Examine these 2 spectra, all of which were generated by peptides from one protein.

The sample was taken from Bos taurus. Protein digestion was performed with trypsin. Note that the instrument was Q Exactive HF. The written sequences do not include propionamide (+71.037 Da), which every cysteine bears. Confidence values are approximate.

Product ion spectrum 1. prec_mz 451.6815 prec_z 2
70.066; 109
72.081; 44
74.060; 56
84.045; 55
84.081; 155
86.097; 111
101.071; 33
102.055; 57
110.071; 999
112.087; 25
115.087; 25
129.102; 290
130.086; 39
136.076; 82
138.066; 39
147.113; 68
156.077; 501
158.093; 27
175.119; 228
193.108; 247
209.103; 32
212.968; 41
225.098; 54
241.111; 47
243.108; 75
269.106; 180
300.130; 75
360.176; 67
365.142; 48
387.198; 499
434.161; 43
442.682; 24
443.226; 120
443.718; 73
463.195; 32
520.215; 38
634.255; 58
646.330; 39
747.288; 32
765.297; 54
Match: HMNGYGSH (secure)
Peak annotations: 156.077 y1 | 243.108 y2 | 300.130 y3 | 463.195 y4 | 520.215 y5 | 634.255 y6 | 765.297 y7 | 269.106 b2 | 747.288 b7 | 138.066 y1-H2O | 225.098 y2-H2O | 365.142 b3-H2O | 241.111 a2 | 110.071 imm. H | 136.076 imm. Y

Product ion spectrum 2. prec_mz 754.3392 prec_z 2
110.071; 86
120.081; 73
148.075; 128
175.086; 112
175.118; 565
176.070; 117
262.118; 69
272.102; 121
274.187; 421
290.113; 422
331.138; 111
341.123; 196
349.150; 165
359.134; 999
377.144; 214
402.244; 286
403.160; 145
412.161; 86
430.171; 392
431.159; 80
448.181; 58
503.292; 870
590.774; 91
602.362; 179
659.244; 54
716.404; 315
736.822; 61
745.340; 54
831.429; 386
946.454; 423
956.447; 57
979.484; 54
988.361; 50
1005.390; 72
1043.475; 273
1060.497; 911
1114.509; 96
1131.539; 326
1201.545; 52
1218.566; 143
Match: (fo)-FNSANDDNVTQVR (probable)
Peak annotations: 175.118 y1 | 274.187 y2 | 402.244 y3 | 503.292 y4 | 602.362 y5 | 716.404 y6 | 831.429 y7 | 946.454 y8 | 1060.497 y9 | 1131.539 y10 | 1218.566 y11 | 176.070 b1 | 290.113 b2 | 377.144 b3 | 448.181 b4 | 1005.390 b9 | 1043.475 y9-NH3 | 1114.509 y10-NH3 | 1201.545 y11-NH3 | 272.102 b2-H2O | 359.134 b3-H2O | 430.171 b4-H2O | 431.159 b4-NH3 | 659.244 b6-H2O | 988.361 b9-NH3 | 148.075 a1 | 262.118 a2 | 349.150 a3 | 745.340 parent-H2O++ | 120.081 imm. F

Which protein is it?
Catalase (CAT, P00432).

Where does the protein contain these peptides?
HMNGYGSH (211-218), FNSANDDNVTQVR (432-444).

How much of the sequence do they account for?
covered=21; length=527 residues; coverage=4%